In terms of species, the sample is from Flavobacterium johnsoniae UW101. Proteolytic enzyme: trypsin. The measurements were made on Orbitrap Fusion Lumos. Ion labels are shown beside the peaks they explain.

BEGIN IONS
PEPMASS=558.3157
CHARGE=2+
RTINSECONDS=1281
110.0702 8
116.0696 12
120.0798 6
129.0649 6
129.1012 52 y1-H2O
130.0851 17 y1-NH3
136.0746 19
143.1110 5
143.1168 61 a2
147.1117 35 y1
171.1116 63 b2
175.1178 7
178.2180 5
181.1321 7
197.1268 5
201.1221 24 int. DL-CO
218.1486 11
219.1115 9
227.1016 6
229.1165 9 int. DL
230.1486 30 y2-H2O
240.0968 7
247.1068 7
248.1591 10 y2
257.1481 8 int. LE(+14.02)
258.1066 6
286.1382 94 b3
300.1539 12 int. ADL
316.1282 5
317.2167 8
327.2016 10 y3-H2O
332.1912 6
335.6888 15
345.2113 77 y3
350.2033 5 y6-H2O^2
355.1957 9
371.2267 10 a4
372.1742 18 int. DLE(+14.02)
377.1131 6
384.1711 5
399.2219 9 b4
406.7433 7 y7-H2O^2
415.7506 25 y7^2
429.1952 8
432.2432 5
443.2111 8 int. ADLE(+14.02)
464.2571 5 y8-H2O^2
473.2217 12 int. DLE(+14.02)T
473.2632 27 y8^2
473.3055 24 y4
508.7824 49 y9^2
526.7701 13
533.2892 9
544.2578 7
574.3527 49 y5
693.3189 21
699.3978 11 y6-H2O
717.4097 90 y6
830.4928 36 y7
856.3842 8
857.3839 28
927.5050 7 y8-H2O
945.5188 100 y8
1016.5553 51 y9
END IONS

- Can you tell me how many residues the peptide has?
  The peptide has 10 residues.

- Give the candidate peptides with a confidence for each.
  VADLE(+14.02)TKPTK
Conf.: 0.90
Close rivals: nothing close

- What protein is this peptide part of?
  DNA topoisomerase 1 (topA, A5FIU3), residues 233 to 242.

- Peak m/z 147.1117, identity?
  What appears at m/z 147.1117 is y1, namely the last residue (K), charge 1+.

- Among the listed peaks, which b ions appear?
  b2, b3 and b4.